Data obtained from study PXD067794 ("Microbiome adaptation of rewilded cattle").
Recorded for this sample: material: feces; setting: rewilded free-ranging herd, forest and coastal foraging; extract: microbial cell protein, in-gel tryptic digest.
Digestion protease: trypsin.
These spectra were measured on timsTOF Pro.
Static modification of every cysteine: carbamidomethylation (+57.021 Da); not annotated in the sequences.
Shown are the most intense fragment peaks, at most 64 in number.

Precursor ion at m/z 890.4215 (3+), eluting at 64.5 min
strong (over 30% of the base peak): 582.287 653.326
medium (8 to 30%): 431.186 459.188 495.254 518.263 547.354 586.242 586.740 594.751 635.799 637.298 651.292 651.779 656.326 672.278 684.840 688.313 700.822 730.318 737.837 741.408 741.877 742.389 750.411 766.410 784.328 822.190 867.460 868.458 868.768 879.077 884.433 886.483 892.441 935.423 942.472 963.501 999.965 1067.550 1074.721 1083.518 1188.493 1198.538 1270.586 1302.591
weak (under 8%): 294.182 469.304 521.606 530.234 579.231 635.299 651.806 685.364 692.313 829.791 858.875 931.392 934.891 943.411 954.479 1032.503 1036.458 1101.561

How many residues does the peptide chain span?
The peptide has 24 residues.

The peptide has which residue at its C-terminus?
Lysine (K)

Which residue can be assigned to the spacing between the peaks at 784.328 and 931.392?
The separation is 147.064, consistent with phenylalanine (F) at residue mass 147.068.

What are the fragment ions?
294.18 = y2 +FK; 495.25 = y4 +SN; 582.29 = y5 +S; 653.33 = y6 +A; 766.41 = y7 +I; 867.46 = y8 +T; 954.48 = y9 +S; 1083.52 = y10 +E; 1198.54 = y11 +D; 635.30 = y12++ +A; 684.84 = y13++ +V; 459.19 = b4; 784.33 = b7 +PNN; 931.39 = b8 +F; 1188.49 = b10 +QE; 431.19 = a4; 518.26 = int FQEI; 730.32 = int PNNFQE; 635.80 = y12++ isotope

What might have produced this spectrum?
TNENPNNFQEIVADESTIASSNFK (confidence 90%)